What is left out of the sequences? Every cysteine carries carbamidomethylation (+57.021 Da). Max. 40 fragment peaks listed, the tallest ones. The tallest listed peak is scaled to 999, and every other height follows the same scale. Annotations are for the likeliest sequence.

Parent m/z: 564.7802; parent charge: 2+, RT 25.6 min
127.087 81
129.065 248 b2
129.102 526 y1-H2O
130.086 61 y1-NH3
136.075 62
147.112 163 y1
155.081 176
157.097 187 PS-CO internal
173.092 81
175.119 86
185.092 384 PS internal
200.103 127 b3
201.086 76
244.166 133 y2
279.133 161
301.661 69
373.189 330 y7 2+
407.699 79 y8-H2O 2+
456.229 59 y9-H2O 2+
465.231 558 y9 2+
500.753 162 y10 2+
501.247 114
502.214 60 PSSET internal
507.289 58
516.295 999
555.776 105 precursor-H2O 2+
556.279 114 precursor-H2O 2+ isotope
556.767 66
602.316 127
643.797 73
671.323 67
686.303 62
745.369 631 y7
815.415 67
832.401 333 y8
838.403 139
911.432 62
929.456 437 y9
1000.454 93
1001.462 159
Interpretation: GAAPSPSSETPK [almost certain]
Elemental formula: C47H77N13O19; Theoretical neutral mass: 1127.5459 Da; Cleavages seen: 6 of 11; Protein match: Myristoylated alanine-rich C-kinase substrate (Marcks, A0A3L7I4Q7); Neutral mass: 1127.546 Da; Termini: one end was not made by the enzyme; Order not fixed by the main ion series: G1-A2, P6-T10

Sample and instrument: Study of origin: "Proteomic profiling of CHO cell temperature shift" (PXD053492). The biological material was derived from Cricetulus griseus. Proteins were digested with trypsin. How were the spectra acquired? On Orbitrap Eclipse, using HCD.